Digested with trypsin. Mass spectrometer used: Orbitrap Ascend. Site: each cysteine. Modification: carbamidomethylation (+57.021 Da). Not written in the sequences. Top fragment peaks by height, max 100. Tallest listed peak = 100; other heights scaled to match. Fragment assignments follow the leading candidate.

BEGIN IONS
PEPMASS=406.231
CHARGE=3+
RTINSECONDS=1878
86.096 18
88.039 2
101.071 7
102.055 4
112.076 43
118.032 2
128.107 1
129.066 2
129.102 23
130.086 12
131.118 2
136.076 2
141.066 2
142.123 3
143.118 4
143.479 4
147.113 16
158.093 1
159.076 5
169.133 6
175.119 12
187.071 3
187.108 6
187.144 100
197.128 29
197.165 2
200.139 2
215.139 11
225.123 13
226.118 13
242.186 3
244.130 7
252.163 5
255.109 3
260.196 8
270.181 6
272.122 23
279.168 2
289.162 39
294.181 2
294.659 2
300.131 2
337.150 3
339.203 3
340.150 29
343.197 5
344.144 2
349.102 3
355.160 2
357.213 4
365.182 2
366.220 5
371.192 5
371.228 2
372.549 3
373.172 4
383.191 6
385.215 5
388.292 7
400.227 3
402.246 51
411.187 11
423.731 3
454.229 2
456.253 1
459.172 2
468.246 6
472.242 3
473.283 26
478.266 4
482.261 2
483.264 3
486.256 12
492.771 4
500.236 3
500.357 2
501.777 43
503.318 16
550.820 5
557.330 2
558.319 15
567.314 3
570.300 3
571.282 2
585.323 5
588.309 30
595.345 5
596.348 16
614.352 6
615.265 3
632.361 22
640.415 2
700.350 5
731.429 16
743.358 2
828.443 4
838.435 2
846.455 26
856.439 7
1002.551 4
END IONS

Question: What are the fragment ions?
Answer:
147.113 y1
260.196 y2
388.292 y3
503.318 y4
252.163 y4++
632.361 y5
731.429 y6
366.220 y6++
846.455 y7
423.731 y7++
1002.551 y8
501.777 y8++
558.319 y9++
372.549 y9+++
215.139 b2
371.228 b3
486.256 b4
585.323 b5
129.102 y1-H2O
130.086 y1-NH3
242.186 y2-H2O
614.352 y5-H2O
357.213 y6-H2O++
828.443 y7-H2O
492.771 y8-H2O++
197.128 b2-H2O
468.246 b4-H2O
567.314 b5-H2O
187.144 a2
557.330 a5
400.227 parent-H2O+++
244.130 internal-DK
270.181 internal-LK[+27.9949]
272.122 internal-K[+27.9949]D
344.144 internal-DVE
355.160 internal-EDK-H2O
371.192 internal-K[+27.9949]DV
373.172 internal-EDK
459.172 internal-DVED
472.242 internal-VEDK
500.236 internal-K[+27.9949]DVE
86.096 immonium L/I
88.039 immonium D
102.055 immonium E

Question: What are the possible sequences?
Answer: TLK[+27.9949]DVEDKIK
Confidence in the match: 0.90